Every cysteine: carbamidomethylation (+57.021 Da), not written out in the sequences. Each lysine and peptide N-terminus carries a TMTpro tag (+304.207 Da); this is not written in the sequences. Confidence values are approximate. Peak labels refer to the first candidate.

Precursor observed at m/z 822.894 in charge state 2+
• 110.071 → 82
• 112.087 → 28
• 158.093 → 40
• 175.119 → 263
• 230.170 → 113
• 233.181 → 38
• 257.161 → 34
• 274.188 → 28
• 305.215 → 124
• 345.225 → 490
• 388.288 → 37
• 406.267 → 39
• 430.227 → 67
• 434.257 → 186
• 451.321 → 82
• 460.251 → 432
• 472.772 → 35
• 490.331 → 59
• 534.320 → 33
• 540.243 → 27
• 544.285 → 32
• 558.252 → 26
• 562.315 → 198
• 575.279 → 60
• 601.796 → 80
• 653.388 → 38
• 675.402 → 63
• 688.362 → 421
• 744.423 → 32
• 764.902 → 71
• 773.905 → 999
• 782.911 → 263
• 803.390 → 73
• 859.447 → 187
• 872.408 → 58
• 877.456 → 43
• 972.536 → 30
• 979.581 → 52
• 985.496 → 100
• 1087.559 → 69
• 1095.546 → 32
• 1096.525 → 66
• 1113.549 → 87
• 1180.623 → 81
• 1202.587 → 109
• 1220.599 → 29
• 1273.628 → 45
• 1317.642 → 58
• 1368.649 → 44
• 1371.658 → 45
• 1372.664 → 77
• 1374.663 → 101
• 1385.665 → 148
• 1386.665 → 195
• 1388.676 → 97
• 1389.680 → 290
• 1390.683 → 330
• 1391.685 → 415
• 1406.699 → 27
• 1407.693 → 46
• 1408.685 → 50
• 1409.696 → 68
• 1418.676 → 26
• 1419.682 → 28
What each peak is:
175.119	y(1) +R
274.188	y(2) +V
345.225	y(3) +A
460.251	y(4) +D
575.279	y(5) +D
688.362	y(6) +I
803.390	y(7) +D
434.257	b(1) +E
562.315	b(2) +Q
675.402	b(3) +I
158.093	y(1)-NH3
257.161	y(2)-NH3
558.252	y(5)-NH3
872.408	y(8)-H3PO4
985.496	y(9)-H3PO4
1113.549	y(10)-H3PO4
744.423	b(4)-H3PO4
859.447	b(5)-H3PO4
972.536	b(6)-H3PO4
1087.559	b(7)-H3PO4
1202.587	b(8)-H3PO4
1273.628	b(9)-H3PO4
406.267	a(1)
534.320	a(2)
773.905	parent-H3PO4^2+
112.087	imm(R-NH3)
305.215	whole tag
Call: EQIS(+79.97)DIDDAVR
Estimated confidence: 0.99
Chemical formula: C59[13C]7H111N16[15N]2O28P
Monoisotopic mass: 1643.7728 Da
Explained intensity: 56%
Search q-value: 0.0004
Protein: Activated RNA polymerase II transcriptional coactivator p15 (SUB1, P53999)
Residues: 115-125
Protein's organism: Homo sapiens
Precursor neutral mass: 1643.773 Da

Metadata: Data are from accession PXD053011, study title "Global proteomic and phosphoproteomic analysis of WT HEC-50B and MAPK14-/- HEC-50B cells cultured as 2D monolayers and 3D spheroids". Sampled organism(s): Homo sapiens. Conditions of this sample: strain: HEC-50B; material: cells; time: 12 days culture; extract: phosphopeptides (Fe-NTA enrichment); mixed conditions: wild type and MAPK14 knockout, 2D monolayer and 3D spheroid; fraction: 2. The proteins were cleaved with trypsin. Mass spectrometer Orbitrap Exploris 480, fragmentation HCD.